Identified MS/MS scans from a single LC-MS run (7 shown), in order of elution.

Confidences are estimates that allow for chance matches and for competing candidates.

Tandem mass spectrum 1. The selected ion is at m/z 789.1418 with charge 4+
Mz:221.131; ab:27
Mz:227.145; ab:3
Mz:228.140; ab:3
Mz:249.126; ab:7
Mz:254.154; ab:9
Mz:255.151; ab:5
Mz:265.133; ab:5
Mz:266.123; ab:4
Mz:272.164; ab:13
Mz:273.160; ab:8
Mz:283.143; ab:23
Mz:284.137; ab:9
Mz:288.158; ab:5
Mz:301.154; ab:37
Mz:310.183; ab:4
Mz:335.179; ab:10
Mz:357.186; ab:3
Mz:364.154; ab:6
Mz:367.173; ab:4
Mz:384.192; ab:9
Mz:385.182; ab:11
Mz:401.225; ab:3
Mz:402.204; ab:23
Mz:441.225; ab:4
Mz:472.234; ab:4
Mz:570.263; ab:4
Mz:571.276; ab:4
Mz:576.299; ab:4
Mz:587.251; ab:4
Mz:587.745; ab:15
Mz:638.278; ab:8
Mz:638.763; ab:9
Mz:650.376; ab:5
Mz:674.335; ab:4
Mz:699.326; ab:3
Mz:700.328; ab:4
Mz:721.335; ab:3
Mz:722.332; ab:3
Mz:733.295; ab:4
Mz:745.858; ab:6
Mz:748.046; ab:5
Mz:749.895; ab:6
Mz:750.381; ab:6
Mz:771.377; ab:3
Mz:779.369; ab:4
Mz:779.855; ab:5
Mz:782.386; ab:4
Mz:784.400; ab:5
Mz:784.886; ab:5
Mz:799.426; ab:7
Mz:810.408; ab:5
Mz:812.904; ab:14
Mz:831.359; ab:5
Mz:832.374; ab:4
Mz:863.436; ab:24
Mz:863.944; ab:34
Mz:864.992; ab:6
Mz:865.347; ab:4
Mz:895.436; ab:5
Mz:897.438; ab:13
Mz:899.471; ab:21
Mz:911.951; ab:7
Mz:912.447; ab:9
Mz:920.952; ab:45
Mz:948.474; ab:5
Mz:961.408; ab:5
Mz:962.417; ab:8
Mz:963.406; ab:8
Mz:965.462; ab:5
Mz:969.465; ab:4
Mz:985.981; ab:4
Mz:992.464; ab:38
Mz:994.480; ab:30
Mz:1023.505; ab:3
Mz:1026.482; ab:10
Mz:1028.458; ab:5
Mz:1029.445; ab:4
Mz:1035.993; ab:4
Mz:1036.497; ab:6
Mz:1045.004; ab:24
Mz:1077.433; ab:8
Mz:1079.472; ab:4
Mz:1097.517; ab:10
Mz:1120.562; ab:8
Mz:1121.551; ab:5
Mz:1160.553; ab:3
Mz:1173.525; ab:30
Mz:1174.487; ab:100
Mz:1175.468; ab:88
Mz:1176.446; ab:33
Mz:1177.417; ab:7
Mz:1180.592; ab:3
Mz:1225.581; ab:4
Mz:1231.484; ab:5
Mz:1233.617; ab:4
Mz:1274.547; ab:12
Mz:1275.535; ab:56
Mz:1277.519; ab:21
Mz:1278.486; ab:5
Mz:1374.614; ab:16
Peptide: VQHLALHAFHNTEVEAMQAESC[Carbamidomethyl]YQLAR, probability 0.90
Chemical formula: C136H209N41O42S2; Share of listed intensity explained: 12%; Bond coverage: 11 of 26; Neutral mass: 3152.538 Da; Residues whose order the peaks leave open: V1-Q2, H3-E13, Y23-R27
Annotation: 228.140 [b2+]; 576.299 [b15+++]; 650.376 [y5+]; 749.895 [b13++]; 784.886 [prec-NH3++++]; 799.426 [b14++]; 810.408 [y6+]; 863.944 [b15++]; 897.438 [y7+]; 899.471 [b16++]; 1026.482 [y8+]; 1097.517 [y9+]; 1120.562 [b20-NH3++]; 1225.581 [y10+]
Probably co-isolated: NSVTPDMMEEMYK/2 at m/z 787.84, with 301.154 [b3+]; 310.183 [y2+]; 402.204 [b4+]; 441.225 [y3+]; 570.263 [y4+]

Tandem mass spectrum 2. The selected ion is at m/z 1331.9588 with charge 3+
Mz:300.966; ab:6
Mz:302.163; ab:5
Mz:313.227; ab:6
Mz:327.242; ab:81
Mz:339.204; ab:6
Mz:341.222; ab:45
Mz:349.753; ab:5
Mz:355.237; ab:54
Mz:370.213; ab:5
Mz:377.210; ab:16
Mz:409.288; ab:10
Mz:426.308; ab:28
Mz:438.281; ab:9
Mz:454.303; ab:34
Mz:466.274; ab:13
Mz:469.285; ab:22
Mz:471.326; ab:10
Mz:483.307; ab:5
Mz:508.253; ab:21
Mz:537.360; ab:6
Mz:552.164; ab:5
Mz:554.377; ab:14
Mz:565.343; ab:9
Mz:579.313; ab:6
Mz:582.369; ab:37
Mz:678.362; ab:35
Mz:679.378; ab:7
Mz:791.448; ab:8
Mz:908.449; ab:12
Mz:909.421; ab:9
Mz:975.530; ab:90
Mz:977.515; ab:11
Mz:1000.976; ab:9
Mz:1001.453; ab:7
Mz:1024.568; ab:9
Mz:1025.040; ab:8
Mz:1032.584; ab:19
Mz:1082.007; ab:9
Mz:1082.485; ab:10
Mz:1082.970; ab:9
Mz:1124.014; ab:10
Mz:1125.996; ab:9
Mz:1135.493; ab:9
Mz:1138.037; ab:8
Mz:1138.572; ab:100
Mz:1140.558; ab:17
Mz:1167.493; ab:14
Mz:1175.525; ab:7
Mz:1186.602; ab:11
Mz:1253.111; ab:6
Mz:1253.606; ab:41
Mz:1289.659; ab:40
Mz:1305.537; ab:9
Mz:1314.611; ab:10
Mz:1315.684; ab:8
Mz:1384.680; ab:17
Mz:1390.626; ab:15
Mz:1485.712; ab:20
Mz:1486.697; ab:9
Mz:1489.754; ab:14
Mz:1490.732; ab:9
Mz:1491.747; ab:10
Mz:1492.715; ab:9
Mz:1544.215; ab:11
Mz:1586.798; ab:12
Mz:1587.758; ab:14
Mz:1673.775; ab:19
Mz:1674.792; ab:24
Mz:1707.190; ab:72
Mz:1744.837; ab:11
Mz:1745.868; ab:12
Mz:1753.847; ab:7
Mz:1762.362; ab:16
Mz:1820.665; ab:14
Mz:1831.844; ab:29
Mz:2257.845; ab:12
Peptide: LAGIVQPNDGQC[Carbamidomethyl]HVGSDNHYSASTTMDYPSLGLMTEK, probability 0.90
Chemical formula: C168H261N47O60S3; Share of listed intensity explained: 54%; Bond coverage: 17 of 36; Neutral mass: 3992.855 Da; Residues whose order the peaks leave open: L1-I4, P7-C12, G15-Y20, S23-T24, M26-D27, P29-S30, G32-L33, T35-K37
Annotation: 302.163 [y5-H2O++]; 327.242 [a4+]; 341.222 [IVQ internal]; 355.237 [b4+]; 377.210 [y3+]; 454.303 [b5+]; 508.253 [y4+]; 565.343 [b6-NH3+]; 582.369 [b6+]; 678.362 [y6+]; 791.448 [y7+]; 975.530 [y9+]; 1082.007 [b20++]; 1138.572 [y10+]; 1253.606 [b12+]; 1384.680 [y12+]; 1390.626 [b13+]; 1485.712 [y13+]; 1489.754 [b14+]; 1673.775 [y15+]; 1674.792 [y15+ iso1]; 1744.837 [y16+]; 1831.844 [y17+]

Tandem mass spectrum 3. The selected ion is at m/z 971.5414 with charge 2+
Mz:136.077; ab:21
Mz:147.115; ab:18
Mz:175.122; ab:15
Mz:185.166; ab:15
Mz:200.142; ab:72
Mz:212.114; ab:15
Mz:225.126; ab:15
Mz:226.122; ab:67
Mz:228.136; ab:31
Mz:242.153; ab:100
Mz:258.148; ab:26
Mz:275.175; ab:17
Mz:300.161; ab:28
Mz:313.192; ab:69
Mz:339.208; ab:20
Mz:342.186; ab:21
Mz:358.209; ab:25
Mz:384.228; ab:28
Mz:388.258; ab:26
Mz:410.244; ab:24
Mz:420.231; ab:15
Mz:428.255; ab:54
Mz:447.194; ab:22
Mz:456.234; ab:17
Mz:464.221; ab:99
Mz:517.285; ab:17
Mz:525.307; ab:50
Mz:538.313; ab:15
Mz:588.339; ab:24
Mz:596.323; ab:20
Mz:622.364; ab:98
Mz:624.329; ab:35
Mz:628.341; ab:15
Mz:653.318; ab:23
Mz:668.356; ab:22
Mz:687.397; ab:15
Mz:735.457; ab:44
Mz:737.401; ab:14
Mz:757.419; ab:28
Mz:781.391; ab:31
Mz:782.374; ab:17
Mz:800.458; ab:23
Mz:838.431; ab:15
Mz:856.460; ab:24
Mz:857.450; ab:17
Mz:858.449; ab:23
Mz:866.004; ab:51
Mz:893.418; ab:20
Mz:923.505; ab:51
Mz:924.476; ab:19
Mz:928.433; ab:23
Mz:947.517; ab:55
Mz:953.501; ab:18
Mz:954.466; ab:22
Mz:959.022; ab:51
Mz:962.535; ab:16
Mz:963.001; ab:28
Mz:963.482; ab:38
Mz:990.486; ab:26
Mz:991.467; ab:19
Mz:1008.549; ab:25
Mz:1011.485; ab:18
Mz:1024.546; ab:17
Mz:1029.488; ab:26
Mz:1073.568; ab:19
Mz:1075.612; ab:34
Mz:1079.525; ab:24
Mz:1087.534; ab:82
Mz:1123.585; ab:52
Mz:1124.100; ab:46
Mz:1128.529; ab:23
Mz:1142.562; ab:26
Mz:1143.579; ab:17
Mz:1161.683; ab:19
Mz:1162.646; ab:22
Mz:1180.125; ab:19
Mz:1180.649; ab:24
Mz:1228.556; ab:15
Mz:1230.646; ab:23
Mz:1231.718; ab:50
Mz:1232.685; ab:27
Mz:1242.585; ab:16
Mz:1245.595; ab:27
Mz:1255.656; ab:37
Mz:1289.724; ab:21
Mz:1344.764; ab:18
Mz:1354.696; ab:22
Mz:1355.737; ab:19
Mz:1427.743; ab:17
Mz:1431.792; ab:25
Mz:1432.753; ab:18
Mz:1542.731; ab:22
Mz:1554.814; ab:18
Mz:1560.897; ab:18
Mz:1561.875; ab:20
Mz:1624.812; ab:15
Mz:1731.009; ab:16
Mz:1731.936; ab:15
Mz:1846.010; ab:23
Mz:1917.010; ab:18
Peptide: LLC[Carbamidomethyl]EHQFTIIVAELQK, probability 0.99
Chemical formula: C88H144N22O25S; Share of listed intensity explained: 16%; Bond coverage: 11 of 15; Neutral mass: 1941.068 Da; Residues whose order the peaks leave open: C3-H5, A12-E13
Annotation: 147.115 [y1+]; 258.148 [y2-NH3+]; 275.175 [y2+]; 388.258 [y3+]; 588.339 [y5+]; 628.341 [b10++]; 653.318 [b5+]; 687.397 [y6+]; 858.449 [y14++]; 928.433 [b7+]; 962.535 [prec-H2O++]; 963.001 [prec-NH3++]; 1011.485 [b8-H2O+]; 1029.488 [b8+]; 1142.562 [b9+]; 1161.683 [y10+]; 1255.656 [b10+]; 1289.724 [y11+]; 1354.696 [b11+]; 1554.814 [b13+]

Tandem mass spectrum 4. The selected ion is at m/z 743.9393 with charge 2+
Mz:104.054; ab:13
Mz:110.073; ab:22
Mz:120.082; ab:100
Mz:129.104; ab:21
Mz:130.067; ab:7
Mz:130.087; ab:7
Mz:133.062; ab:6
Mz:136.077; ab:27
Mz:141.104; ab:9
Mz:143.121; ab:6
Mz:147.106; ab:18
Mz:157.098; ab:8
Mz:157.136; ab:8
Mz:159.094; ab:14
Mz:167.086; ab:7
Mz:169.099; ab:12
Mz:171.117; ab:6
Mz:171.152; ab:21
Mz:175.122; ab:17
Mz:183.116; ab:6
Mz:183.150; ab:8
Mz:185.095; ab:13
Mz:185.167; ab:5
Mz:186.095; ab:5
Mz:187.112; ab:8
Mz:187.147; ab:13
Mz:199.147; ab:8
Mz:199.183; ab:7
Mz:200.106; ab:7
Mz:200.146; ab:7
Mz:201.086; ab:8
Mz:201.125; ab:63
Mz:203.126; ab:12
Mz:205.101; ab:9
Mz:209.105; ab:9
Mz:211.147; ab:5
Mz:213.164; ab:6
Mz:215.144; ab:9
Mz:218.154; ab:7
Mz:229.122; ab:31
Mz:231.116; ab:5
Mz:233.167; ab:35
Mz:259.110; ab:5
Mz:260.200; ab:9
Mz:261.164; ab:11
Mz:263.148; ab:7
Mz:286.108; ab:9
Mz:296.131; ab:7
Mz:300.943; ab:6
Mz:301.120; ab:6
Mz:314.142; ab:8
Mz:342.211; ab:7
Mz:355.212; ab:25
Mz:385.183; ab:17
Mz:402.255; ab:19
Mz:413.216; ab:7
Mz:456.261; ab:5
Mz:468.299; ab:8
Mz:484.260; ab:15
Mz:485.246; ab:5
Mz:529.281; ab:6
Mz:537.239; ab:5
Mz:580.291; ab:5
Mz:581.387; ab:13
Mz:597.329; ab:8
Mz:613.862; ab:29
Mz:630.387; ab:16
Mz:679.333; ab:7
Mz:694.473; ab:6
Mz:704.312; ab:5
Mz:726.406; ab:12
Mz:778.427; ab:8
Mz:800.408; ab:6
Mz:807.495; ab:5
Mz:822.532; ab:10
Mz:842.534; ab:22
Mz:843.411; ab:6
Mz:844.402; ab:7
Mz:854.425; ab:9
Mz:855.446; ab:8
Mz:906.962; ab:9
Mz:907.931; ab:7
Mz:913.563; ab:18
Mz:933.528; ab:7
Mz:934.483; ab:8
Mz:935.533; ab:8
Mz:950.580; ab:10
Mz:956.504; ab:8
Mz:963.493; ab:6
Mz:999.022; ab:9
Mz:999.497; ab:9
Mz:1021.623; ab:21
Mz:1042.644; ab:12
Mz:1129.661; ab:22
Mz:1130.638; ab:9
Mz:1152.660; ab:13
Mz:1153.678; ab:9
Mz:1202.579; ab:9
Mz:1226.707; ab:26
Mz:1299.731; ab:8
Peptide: LFPSEAVIAEGILK, probability 0.90
Chemical formula: C70H115N15O20; Share of listed intensity explained: 28%; Bond coverage: 7 of 13; Neutral mass: 1485.864 Da; Residues whose order the peaks leave open: L1-F2, V7-I8, A9-I12, L13-K14
Annotation: 120.082 [F immonium]; 129.104 [y1-H2O+]; 130.087 [y1-NH3+]; 233.167 [a2+]; 260.200 [y2+]; 261.164 [b2+]; 597.329 [PSEAVI internal]; 613.862 [y12++]; 630.387 [y6+]; 842.534 [y8+]; 913.563 [y9+]; 1042.644 [y10+]; 1129.661 [y11+]; 1226.707 [y12+]

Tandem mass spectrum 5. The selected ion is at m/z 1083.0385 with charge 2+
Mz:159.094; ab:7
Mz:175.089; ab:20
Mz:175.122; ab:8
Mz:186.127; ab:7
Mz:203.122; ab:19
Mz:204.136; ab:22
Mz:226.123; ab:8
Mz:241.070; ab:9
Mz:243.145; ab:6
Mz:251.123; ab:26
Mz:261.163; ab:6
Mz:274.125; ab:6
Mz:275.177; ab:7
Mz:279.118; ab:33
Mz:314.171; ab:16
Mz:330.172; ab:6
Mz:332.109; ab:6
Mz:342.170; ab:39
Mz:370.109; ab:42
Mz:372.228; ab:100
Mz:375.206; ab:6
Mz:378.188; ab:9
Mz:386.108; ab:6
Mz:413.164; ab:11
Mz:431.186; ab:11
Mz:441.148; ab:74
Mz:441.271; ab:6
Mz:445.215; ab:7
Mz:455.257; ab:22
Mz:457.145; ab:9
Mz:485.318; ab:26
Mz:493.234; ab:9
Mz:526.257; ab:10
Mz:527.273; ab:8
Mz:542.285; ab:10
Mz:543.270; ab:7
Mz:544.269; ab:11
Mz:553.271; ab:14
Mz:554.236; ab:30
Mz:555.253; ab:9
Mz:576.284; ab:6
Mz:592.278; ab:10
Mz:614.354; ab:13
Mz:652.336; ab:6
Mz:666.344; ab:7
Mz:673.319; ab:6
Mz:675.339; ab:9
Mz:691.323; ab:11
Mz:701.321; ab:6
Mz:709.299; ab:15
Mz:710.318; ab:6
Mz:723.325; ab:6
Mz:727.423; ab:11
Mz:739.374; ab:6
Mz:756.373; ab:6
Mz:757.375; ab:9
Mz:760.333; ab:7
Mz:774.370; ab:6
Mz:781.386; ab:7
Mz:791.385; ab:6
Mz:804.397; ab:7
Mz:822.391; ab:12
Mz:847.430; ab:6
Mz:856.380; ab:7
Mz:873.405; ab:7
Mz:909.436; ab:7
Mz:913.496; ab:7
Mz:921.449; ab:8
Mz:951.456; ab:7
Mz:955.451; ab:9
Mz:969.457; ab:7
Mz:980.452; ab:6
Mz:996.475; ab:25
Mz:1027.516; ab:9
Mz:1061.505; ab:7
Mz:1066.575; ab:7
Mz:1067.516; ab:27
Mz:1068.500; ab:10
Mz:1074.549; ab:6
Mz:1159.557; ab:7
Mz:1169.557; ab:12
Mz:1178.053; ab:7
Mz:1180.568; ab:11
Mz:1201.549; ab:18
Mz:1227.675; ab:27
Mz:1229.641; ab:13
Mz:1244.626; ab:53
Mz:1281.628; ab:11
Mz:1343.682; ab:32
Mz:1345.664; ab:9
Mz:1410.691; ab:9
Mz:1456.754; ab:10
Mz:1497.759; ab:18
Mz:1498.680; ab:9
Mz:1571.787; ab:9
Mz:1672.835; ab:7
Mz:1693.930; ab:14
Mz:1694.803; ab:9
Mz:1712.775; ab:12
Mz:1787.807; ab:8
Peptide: FMVDTDIVGC[Carbamidomethyl]NWLELPAGK, probability 0.99
Chemical formula: C97H149N23O29S2; Share of listed intensity explained: 32%; Bond coverage: 13 of 18; Neutral mass: 2164.062 Da; Residues whose order the peaks leave open: F1-M2, G9-W12, G18-K19
Annotation: 159.094 [W immonium]; 186.127 [y2-H2O+]; 204.136 [y2+]; 251.123 [a2+]; 275.177 [y3+]; 279.118 [b2+]; 332.109 [DTD internal]; 372.228 [y4+]; 378.188 [b3+]; 485.318 [y5+]; 614.354 [y6+]; 709.299 [b6+]; 727.423 [y7+]; 822.391 [b7+]; 921.449 [b8+]; 1169.557 [y10-H2O+]; 1244.626 [y11+]; 1343.682 [y12+]; 1456.754 [y13+]; 1571.787 [y14+]; 1672.835 [y15+]

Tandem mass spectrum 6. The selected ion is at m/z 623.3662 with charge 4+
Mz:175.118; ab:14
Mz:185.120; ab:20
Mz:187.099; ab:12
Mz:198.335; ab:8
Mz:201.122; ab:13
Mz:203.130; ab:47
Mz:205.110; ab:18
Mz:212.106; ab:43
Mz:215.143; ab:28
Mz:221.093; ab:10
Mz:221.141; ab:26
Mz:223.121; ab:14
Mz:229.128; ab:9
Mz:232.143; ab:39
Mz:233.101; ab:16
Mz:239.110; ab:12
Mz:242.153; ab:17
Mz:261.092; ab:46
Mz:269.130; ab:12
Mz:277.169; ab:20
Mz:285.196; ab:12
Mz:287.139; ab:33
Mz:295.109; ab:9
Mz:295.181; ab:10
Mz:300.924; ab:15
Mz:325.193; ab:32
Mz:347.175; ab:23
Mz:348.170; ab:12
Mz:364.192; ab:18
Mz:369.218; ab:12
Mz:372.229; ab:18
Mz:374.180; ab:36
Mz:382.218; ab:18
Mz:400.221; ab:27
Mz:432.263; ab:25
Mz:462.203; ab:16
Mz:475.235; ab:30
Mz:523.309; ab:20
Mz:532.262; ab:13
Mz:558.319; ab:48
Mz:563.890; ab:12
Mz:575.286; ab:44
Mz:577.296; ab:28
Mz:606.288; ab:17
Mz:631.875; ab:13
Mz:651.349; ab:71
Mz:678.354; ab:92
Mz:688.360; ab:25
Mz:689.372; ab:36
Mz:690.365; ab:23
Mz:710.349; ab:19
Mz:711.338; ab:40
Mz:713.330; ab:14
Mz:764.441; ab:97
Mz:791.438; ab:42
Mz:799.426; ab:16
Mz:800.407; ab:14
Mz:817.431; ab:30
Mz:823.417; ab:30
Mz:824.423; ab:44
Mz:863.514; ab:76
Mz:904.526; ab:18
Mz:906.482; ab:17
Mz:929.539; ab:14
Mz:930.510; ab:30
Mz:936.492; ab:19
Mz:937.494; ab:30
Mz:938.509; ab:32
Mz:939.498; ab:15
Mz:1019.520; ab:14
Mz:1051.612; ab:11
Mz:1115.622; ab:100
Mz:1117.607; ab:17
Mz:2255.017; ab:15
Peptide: HTILADIVISAAGIPNLITADMIK, probability 0.90
Chemical formula: C112H192N28O33S; Share of listed intensity explained: 35%; Bond coverage: 10 of 23; Neutral mass: 2489.436 Da; Residues whose order the peaks leave open: H1-T2, I3-D6, I9-G13, P15-N16, A20-K24
Annotation: 239.110 [b2+]; 242.153 [AGI internal]; 287.139 [SAAG internal]; 432.263 [b8++]; 523.309 [b10-H2O++]; 558.319 [y10++]; 577.296 [y5+]; 631.875 [b13++]; 651.349 [b6+]; 678.354 [y6+]; 764.441 [b7+]; 791.438 [y7+]; 863.514 [b8+]; 904.526 [y8+]; 1115.622 [y10+]

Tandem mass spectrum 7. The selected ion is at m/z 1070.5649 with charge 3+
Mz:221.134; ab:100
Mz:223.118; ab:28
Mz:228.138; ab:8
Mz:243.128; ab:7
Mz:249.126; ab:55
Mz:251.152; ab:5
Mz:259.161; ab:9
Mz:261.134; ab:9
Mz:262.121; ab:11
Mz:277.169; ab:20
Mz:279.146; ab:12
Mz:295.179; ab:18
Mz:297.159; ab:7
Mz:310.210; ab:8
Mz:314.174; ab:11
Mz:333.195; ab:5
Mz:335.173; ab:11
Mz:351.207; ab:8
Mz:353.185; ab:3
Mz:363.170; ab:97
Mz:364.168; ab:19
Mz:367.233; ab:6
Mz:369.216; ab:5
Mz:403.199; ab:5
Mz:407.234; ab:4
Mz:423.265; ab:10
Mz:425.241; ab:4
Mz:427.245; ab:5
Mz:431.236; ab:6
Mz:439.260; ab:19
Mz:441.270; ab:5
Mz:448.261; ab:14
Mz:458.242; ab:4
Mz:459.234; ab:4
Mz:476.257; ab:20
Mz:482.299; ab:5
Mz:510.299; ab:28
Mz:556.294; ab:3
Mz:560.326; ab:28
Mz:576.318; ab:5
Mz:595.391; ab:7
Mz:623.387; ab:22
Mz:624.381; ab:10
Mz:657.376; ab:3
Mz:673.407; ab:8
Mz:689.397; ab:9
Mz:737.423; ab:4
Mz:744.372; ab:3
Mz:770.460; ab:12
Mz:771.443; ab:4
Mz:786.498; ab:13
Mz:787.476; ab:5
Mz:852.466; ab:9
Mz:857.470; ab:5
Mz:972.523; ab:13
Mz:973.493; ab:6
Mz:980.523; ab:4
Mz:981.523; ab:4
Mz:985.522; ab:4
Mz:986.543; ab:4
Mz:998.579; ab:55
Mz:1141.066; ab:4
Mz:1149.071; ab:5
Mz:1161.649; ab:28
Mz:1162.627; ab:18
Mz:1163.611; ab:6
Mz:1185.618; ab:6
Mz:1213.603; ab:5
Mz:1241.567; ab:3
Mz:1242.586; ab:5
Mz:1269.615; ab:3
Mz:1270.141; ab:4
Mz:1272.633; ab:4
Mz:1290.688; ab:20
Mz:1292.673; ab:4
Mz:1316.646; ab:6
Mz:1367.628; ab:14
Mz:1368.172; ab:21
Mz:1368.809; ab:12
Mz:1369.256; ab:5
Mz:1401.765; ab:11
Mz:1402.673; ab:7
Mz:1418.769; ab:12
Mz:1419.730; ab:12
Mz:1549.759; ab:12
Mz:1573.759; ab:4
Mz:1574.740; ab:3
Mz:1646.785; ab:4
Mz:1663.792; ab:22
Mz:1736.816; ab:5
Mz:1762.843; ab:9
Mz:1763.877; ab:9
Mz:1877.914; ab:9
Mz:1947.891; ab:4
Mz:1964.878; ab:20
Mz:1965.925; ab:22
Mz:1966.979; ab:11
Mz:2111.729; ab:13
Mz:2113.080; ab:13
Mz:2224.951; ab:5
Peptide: TFNLPVLEALFSDVNMQEYPDLIHIYK, probability 0.99
Chemical formula: C150H225N33O43S; Share of listed intensity explained: 51%; Bond coverage: 16 of 26; Neutral mass: 3208.673 Da; Residues whose order the peaks leave open: T1-F2, P5-V6, L7-A9, L10-S12, D13-V14, P20-D21, I25-K27
Annotation: 221.134 [a2+]; 249.126 [b2+]; 314.174 [LEA internal]; 335.173 [a3+]; 363.170 [b3+]; 423.265 [y3+]; 439.260 [PVLE internal]; 448.261 [a4+]; 458.242 [b4-H2O+]; 459.234 [b4-NH3+]; 476.257 [b4+]; 510.299 [PVLEA internal]; 560.326 [y4+]; 576.318 [PDLIH internal]; 623.387 [PVLEAL internal]; 673.407 [y5+]; 786.498 [y6+]; 985.522 [b9+]; 998.579 [y8+]; 1161.649 [y9+]; 1269.615 [y21++]; 1290.688 [y10+]; 1418.769 [y11+]; 1549.759 [y12+]; 1646.785 [y13-NH3+]; 1663.792 [y13+]; 1877.914 [y15+]; 1947.891 [y16-NH3+]

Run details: The biological source of the sample is Homo sapiens. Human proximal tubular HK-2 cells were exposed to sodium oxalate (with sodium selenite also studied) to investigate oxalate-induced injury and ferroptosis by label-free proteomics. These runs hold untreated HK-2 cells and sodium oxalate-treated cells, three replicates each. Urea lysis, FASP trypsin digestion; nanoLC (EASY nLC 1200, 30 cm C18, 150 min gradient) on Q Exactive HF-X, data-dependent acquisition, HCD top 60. Conditions of this sample: strain: HK-2; material: cells. Protein cleavage by trypsin. Fragmentation mode: HCD.